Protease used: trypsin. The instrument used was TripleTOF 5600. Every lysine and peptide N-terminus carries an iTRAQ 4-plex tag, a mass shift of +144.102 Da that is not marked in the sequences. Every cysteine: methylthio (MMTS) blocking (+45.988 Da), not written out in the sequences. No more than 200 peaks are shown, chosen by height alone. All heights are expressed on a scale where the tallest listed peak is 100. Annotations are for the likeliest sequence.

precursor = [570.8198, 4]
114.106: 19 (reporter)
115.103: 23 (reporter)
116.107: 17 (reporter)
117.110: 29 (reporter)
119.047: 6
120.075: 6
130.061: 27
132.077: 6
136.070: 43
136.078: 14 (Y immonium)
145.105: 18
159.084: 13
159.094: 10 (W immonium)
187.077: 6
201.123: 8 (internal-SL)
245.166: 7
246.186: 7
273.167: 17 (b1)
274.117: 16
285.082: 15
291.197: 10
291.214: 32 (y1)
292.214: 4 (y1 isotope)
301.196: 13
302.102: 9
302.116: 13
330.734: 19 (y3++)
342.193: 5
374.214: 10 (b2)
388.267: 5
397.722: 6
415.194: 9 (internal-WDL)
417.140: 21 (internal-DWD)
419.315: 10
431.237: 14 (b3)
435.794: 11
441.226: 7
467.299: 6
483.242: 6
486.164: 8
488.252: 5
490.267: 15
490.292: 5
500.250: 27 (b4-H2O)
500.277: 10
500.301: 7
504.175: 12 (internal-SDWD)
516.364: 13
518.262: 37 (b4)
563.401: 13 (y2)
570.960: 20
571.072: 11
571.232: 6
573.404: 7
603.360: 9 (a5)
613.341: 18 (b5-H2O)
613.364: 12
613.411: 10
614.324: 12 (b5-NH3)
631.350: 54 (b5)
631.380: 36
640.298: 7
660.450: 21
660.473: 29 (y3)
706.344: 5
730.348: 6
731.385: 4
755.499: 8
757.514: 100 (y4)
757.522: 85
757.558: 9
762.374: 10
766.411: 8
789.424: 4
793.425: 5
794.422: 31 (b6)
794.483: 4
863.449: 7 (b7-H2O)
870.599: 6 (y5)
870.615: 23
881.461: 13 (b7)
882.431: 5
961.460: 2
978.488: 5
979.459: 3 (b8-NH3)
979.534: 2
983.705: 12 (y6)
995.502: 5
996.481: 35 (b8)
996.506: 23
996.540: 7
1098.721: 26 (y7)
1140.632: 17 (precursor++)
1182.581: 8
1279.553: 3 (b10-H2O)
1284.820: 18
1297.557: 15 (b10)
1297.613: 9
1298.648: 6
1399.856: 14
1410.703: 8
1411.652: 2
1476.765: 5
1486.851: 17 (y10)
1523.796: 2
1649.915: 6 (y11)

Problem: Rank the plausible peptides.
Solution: QTGSLYSDWDLLPPKK
ID confidence: secure
Could also be: nothing close

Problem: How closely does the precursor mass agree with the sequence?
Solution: Computed m/z 570.8205, giving -1.1 ppm error.

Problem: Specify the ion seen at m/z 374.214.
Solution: Assignment for m/z 374.214: b2, i.e. the first 2 residues (QT), charge 1+.